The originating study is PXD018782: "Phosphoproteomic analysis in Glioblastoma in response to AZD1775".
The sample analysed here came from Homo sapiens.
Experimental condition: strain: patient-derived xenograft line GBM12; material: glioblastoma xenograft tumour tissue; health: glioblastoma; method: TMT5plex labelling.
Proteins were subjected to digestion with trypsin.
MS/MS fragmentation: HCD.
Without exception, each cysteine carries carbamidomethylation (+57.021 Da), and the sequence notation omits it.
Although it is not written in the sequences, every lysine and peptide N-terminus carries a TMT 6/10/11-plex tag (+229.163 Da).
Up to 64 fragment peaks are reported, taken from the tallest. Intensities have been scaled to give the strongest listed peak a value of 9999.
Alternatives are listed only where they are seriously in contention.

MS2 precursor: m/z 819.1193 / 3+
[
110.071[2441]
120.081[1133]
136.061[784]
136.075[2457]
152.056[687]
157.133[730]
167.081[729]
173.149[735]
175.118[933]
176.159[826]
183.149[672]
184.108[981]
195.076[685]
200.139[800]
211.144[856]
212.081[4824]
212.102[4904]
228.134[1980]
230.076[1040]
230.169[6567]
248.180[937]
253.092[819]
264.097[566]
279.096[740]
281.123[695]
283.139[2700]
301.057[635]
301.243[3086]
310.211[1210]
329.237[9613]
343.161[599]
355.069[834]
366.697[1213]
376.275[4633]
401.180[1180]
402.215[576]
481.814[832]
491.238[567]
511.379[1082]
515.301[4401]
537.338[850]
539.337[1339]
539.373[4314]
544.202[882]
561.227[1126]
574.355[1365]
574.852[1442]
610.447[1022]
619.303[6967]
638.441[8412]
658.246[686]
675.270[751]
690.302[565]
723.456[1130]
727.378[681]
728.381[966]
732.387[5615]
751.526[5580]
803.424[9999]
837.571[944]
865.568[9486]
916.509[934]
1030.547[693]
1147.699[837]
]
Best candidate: VPIVINPNAYDNLAIY[+79.9663]K (99%)
Chemical formula: C106[13C]8H182N23[15N]2O32P
Monoisotopic mass: 2454.3329 Da
Mass error: +1.3 ppm
Matched intensity: 75%
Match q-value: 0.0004
Fragment assignments: 803.424 [y4]; 329.237 [b1]; 865.568 [b6]; 638.441 [b4]; 619.303 [y2]; 230.169 [intact tag]; 732.387 [y3]; 751.526 [b5]; 212.102 [int NP]; 376.275 [y1]; 539.373 [b3]; 301.243 [a1]; 283.139 [int PNA]; 136.075 [Imm-Y]; 228.134 [int IN]; 366.697 [y3²⁺]; 310.211 [int PIV]; 561.227 [int PNAYD]; 511.379 [a3]; 230.076 [int DN]; 610.447 [a4]; 184.108 [int NP-CO]; 837.571 [a6]; 916.509 [y5]; 211.144 [int PI]; 537.338 [int PIVIN]; 1147.699 [b9]; 200.139 [int IN-CO]; 675.270 [int PNAYDN]; 279.096 [int YD]; 1030.547 [y6]; 183.149 [int PI-CO]; 343.161 [int DNL]; 402.215 [y4²⁺]